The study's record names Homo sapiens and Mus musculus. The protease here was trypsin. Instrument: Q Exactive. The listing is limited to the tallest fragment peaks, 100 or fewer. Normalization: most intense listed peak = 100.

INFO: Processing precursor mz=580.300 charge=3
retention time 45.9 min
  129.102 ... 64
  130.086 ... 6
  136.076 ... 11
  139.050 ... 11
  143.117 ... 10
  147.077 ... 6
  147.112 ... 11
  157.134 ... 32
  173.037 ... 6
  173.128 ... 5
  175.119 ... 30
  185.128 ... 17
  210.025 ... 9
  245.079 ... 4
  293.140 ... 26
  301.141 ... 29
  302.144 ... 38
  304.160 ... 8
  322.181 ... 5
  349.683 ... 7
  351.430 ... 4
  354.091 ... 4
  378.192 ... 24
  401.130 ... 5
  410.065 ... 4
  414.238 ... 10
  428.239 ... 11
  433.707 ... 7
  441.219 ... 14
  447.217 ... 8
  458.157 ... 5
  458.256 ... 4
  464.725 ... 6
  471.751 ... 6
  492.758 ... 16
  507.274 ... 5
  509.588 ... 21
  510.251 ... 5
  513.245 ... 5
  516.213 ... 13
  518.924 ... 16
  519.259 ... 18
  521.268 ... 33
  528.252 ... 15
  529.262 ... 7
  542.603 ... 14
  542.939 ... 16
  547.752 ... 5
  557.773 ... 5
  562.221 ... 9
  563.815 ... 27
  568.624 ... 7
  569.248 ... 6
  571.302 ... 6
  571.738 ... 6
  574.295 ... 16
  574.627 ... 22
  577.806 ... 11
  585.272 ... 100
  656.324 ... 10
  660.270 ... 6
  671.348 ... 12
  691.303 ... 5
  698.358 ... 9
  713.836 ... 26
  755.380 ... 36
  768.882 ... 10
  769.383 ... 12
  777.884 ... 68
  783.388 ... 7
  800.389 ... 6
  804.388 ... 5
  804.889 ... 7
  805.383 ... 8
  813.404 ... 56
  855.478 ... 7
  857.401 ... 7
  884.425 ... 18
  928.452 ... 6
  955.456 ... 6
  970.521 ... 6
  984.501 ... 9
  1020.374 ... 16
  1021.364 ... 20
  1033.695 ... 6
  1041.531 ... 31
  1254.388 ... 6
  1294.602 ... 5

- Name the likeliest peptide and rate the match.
  LAKDREAAEGLGSHER (confidence 0.99)

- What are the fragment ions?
  175.119 → y1
304.160 → y2
441.219 → y3
528.252 → y4
585.272 → y5
293.140 → y5++
698.358 → y6
349.683 → y6++
755.380 → y7
378.192 → y7++
884.425 → y8
955.456 → y9
656.324 → y12++
713.836 → y13++
777.884 → y14++
518.924 → y14+++
813.404 → y15++
542.603 → y15+++
185.128 → b2
428.239 → b8++
984.501 → b9
492.758 → b9++
1041.531 → b10
521.268 → b10++
577.806 → b11++
433.707 → y8-H2O++
1294.602 → y12-NH3
768.882 → y14-H2O++
804.388 → y15-H2O++
804.889 → y15-NH3++
157.134 → a2
574.295 → precursor-H2O+++
574.627 → precursor-NH3+++
519.259 → y14+++ M+1
542.939 → y15+++ M+1
769.383 → y14-H2O++ M+1
805.383 → y15-NH3++ M+1